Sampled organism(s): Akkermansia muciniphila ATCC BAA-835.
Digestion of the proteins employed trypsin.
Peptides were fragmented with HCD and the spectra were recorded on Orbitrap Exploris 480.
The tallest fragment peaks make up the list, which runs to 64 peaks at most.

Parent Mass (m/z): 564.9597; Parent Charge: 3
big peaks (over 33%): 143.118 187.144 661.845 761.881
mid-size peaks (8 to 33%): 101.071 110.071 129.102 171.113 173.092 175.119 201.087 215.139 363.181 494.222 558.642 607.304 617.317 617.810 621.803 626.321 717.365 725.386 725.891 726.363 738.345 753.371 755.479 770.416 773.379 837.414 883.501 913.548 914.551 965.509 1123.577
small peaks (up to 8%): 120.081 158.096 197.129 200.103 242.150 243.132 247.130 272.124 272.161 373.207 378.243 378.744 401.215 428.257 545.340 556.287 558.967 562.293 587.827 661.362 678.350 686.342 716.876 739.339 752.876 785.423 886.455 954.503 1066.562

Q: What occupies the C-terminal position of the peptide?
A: Arginine, symbol R.

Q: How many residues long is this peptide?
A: The peptide is 16 residues long.

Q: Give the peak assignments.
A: 101.071 Q immonium | 143.118 a2 | 171.113 b2 | 173.092 AE-CO internal | 175.119 y1 | 200.103 AQ internal | 201.087 AE internal | 242.150 b3 | 272.124 AEA internal | 363.181 y3 | 494.222 y4 | 562.293 y10++ | 607.304 y5 | 617.317 y11-H2O++ | 617.810 y11-NH3++ | 626.321 y11++ | 661.845 y12++ | 726.363 y13++ | 738.345 y6 | 752.876 y14-H2O++ | 753.371 y14-NH3++ | 761.881 y14++ | 837.414 y7 | 965.509 y8 | 1066.562 y9 | 1123.577 y10

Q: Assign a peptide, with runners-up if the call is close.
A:
- GIAEAQGTKVMLMGMR - 99%

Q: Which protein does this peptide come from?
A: uroporphyrinogen-III C-methyltransferase (Amuc_0896, B2UQJ4), residues 161 to 176.

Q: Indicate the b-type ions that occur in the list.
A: b2 and b3.

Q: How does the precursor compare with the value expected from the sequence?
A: The theoretical m/z is 564.9580, which gives an error of +3.0 ppm.